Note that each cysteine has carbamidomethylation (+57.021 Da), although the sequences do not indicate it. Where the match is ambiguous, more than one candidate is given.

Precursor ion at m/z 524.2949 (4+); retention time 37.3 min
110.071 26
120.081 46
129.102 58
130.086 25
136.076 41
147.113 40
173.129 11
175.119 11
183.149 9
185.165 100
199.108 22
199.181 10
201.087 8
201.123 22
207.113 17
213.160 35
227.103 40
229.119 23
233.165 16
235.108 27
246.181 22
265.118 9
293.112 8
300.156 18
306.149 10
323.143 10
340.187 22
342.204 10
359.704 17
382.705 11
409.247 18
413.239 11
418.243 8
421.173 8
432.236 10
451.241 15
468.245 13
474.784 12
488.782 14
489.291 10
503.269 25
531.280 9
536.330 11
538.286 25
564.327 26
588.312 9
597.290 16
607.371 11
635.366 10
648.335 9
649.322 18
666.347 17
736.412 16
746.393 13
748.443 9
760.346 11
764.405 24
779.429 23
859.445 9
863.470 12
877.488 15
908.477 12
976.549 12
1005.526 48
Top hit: LVEAIKQGHIPELQEYVK - secure
Elemental formula: C96H156N24O28 | Theoretical neutral mass: 2093.1521 Da | Cleavages seen: 12 of 17
Ion assignments:
- 110.071: imm H
- 129.102: y1-H2O
- 130.086: y1-NH3
- 136.076: imm Y
- 147.113: y1
- 185.165: a2
- 199.108: int(PE-CO)
- 201.087: int(EA)
- 201.123: int(VE-CO)
- 213.160: b2
- 227.103: int(PE)
- 229.119: int(VE)
- 246.181: y2
- 265.118: int(EY-CO)
- 293.112: int(EY)
- 300.156: int(VEA)
- 340.187: int(IPE)
- 342.204: b3
- 409.247: y3
- 413.239: b4
- 421.173: int(QEY)
- 451.241: int(KQGH)
- 468.245: int(PELQ)
- 488.782: b9 2+
- 503.269: y8 2+
- 538.286: y4
- 597.290: int(PELQE)
- 648.335: y5-H2O
- 649.322: y5-NH3
- 666.347: y5
- 779.429: y6
- 908.477: y7
- 976.549: b9
- 1005.526: y8

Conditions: Experimental condition: run type: standard. Dissociation method: HCD. The peptides are synthetic standards.